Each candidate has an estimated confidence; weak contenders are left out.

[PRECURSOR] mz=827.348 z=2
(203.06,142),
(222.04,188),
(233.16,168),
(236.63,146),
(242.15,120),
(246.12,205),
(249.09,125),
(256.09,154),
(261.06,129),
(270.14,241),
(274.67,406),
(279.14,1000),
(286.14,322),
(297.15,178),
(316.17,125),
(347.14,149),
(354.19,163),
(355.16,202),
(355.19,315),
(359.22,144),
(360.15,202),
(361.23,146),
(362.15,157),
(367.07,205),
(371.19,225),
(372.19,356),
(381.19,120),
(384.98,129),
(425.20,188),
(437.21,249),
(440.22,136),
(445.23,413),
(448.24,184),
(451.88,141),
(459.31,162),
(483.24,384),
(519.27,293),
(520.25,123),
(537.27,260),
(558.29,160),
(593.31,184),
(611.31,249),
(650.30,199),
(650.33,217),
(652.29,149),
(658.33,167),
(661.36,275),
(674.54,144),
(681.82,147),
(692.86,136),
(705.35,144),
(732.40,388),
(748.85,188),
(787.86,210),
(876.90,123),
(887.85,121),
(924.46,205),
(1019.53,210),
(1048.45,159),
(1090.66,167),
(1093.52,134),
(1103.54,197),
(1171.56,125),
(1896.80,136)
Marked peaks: 203.06 [b2]
Top hit: DSGSLDGQNSEDSSQK (0.60)
Measured neutral mass: 1652.681 Da

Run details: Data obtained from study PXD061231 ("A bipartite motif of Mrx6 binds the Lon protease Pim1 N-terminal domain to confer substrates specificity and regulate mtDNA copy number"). This one is from Saccharomyces cerevisiae. Conditions of this sample: material: mitochondria. Digestion: trypsin. MS instrument: impact II. Charge deconvolution was applied to those fragments whose charge was readable.